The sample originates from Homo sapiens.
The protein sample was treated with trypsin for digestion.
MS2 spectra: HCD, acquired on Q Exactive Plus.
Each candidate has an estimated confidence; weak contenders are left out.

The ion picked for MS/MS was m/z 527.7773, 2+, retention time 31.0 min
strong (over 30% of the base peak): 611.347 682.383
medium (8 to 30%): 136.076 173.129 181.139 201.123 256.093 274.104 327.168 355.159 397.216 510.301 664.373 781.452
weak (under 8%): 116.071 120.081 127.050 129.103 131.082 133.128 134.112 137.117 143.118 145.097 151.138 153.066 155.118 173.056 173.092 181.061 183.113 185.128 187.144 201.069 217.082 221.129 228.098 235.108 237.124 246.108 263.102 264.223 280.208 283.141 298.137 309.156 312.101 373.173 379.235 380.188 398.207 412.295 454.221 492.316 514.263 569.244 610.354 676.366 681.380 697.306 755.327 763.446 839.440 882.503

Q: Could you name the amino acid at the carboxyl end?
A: R, that is, arginine.

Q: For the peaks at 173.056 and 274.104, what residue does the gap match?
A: Gap 101.048: threonine (T), residue mass 101.048.

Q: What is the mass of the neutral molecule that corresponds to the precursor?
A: Evaluating 2 × (m/z − 1.00728) gives 1053.540 Da.

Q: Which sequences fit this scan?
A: GDTVATLSER[Label:13C(6)]
Certainty: near certain, 99%

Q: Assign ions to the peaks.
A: 181.139 = y1 | 397.216 = y3 | 510.301 = y4 | 611.347 = y5 | 682.383 = y6 | 781.452 = y7 | 882.503 = y8 | 173.056 = b2 | 274.104 = b3 | 373.173 = b4 | 380.188 = y3-NH3 | 664.373 = y6-H2O | 763.446 = y7-H2O | 256.093 = b3-H2O | 355.159 = b4-H2O | 246.108 = a3 | 145.097 = internal AT-CO | 173.092 = internal AT | 173.129 = internal TV-CO | 183.113 = internal TV-H2O | 201.123 = internal TV | 217.082 = internal DT

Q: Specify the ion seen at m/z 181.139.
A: The signal at m/z 181.139 is annotated y1: the last residue (R), charge 1+.

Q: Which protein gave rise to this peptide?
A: Trifunctional purine biosynthetic protein adenosine-3 (GART, P22102), residues 966 to 975.

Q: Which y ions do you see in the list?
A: y1, y3, y4, y5, y6, y7 and y8.